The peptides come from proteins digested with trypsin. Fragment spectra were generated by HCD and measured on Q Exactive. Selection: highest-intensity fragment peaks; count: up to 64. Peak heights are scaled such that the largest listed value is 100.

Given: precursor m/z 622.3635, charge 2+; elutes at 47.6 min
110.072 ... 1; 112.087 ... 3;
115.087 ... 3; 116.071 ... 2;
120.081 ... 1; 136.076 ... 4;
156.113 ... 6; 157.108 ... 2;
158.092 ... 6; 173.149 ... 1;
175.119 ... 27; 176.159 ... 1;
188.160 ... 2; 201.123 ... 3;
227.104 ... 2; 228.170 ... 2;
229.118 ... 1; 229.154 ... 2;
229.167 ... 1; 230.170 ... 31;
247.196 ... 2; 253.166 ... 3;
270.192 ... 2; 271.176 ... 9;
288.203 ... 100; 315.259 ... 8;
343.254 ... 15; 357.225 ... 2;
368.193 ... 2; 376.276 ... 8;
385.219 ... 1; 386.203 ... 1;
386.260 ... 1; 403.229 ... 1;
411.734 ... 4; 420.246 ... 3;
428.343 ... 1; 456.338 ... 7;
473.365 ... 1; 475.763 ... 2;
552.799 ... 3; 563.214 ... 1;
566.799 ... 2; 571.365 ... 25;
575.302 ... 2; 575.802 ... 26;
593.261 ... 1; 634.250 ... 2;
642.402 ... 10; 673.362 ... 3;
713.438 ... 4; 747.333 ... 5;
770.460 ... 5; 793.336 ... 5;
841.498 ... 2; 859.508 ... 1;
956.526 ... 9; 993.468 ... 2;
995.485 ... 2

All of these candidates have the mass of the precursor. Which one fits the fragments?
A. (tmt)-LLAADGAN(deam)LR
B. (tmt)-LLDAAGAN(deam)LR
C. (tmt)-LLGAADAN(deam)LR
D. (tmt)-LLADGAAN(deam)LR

B fits best. Counting the matched b and y ions gives 9 for A, 12 for B, 8 for C and 9 for D.

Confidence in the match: firm
Fragment matches: {"112.087": "imm R-NH3", "157.108": "y1-H2O", "158.092": "y1-NH3", "175.119": "y1", "201.123": "int(LD-CO)", "229.118": "int(LD)", "230.170": "tag ion", "270.192": "y2-H2O", "271.176": "y2-NH3", "288.203": "y2", "315.259": "a1", "343.254": "b1", "385.219": "y3-H2O", "386.203": "y3-NH3", "403.229": "y3", "428.343": "a2", "456.338": "b2", "571.365": "b3", "642.402": "b4", "673.362": "y7", "713.438": "b5", "770.460": "b6", "841.498": "b7", "956.526": "b8"}